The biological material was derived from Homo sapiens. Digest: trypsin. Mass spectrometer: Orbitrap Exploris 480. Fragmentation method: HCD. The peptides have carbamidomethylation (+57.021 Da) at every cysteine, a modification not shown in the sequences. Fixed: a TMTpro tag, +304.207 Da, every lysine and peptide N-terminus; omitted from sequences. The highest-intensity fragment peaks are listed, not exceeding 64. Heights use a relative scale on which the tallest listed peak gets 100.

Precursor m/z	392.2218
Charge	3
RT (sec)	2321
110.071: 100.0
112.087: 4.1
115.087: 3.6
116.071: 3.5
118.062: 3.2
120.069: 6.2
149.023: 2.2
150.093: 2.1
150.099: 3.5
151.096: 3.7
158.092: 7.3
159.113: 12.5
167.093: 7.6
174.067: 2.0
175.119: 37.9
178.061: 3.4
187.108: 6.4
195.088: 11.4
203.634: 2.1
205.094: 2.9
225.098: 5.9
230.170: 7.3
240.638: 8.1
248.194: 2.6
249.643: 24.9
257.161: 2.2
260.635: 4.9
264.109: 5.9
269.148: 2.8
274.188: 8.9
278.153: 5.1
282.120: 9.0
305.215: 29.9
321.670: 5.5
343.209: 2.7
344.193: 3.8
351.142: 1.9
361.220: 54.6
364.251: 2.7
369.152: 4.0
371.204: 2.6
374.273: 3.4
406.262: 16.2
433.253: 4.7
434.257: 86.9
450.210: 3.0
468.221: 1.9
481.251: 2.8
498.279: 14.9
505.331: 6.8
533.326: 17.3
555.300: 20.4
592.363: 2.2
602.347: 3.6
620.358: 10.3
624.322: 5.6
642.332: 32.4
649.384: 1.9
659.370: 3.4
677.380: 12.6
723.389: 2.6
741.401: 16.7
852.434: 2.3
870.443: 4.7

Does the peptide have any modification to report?
Negative.

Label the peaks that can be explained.
175.12 is y1, 274.19 is y2, 361.22 is y3, 498.28 is y4, 249.64 is y4++, 555.30 is y5, 278.15 is y5++, 642.33 is y6, 321.67 is y6++, 741.40 is y7, 371.20 is y7++, 434.26 is b1, 533.33 is b2, 620.36 is b3, 677.38 is b4, 158.09 is y1-NH3, 257.16 is y2-NH3, 343.21 is y3-H2O, 344.19 is y3-NH3, 481.25 is y4-NH3, 240.64 is y4-H2O++, 269.15 is y5-H2O++, 624.32 is y6-H2O, 723.39 is y7-H2O, 602.35 is b3-H2O, 659.37 is b4-H2O, 406.26 is a1, 505.33 is a2, 592.36 is a3, 649.38 is a4, 159.11 is VS-CO internal, 167.09 is GH-CO internal, 187.11 is VS internal, 195.09 is GH internal, 225.10 is HS internal, 264.11 is SGH-H2O internal, 282.12 is SGH internal, 369.15 is SGHS internal, 110.07 is immonium H, 112.09 is immonium R-NH3, 305.22 is cleaved tag

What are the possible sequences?
EVSGHSVR (0.99)

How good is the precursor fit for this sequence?
Calculation gives m/z 392.2215, hence an error of +0.8 ppm.

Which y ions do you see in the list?
y1, y2, y3, y4, y5, y6 and y7.

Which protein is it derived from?
SAFB-like transcription modulator (SLTM, Q9NWH9), residues 907 to 914.